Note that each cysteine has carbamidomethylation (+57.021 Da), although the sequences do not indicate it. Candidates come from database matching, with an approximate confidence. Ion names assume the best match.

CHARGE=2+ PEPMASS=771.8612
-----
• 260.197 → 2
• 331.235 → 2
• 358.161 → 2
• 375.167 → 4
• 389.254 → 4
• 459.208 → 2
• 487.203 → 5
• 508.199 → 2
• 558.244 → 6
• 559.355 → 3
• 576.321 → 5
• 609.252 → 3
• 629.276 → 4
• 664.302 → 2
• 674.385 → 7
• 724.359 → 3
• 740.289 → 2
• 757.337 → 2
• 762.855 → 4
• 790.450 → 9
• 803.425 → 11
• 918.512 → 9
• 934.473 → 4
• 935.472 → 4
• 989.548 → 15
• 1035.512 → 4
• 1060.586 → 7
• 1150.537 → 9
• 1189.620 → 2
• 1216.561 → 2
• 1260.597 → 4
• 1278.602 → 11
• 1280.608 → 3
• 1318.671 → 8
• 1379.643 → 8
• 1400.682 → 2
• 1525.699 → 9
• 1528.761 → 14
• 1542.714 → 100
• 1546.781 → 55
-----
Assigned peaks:
  389.25 y2
  559.36 y4
  674.39 y5
  803.43 y6
  934.47 y7
  1035.51 y8
  1150.54 y9
  1278.60 y10
  1379.64 y11
  508.20 b4
  609.25 b5
  740.29 b6
  1260.60 y10-H2O
  375.17 b3-H2O
  762.86 parent-H2O++
  1542.71 parent
  935.47 y7 isotope
Leading candidate: YTQDTMEDAVK[hydroxyisobutyryl]R
Conf.: 90%
Modifications: hydroxyisobutyrylation on K11; Chemical formula: C64H103N17O25S; Calculated monoisotopic mass: 1541.7032 Da; Matched intensity: 52%; Backbone bonds with an ion: 9 of 11; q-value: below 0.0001; Protein match: von Willebrand factor A domain-containing protein 5A (Vwa5a, Q99KC8); Species: Mus musculus; Measured neutral mass: 1541.708 Da

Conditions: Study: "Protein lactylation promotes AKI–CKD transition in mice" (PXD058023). The sample material stems from Mus musculus. Conditions of this sample: material: kidney. Peptides were generated by digestion with trypsin. Mass spectrometer used: timsTOF Pro. Fragments with a clear isotope pattern were recalculated as singly charged ions.